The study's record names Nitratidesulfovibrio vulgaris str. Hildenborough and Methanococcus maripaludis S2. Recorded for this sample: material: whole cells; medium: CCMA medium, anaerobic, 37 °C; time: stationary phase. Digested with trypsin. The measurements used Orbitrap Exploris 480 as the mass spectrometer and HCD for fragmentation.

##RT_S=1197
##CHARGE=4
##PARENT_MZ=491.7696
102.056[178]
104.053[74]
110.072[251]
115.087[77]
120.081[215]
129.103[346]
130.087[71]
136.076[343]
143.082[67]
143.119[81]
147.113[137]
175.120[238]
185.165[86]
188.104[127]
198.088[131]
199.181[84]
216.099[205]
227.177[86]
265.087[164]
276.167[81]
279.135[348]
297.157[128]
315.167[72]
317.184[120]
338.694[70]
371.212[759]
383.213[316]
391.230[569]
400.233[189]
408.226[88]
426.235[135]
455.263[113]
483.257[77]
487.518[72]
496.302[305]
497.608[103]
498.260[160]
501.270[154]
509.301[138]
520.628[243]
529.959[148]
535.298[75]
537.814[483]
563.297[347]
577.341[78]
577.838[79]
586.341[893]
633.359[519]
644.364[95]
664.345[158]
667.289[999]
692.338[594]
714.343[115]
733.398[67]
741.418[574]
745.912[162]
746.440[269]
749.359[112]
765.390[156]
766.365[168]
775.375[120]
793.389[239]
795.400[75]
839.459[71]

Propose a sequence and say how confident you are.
{"SRGVYETPGGTLIHIAHR": 0.99}

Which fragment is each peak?
imm E 102.06, imm H 110.07, imm Y 136.08, y1 175.12, internal GGT-H2O 198.09, internal LI-CO 199.18, internal GGT 216.10, internal LI 227.18, y5++ 317.18, y3 383.21, y11+++ 391.23, b4 400.23, internal PGGTL 426.24, prec-NH3++++ 487.52, y4 496.30, y9++ 509.30, a5 535.30, y10++ 537.81, b5 563.30, y11-H2O++ 577.34, y11-H2O++ isotope 577.84, y11++ 586.34, y5 633.36, a6 664.35, b6 692.34, y6 746.44, a7 765.39, b7-H2O 775.38, b7 793.39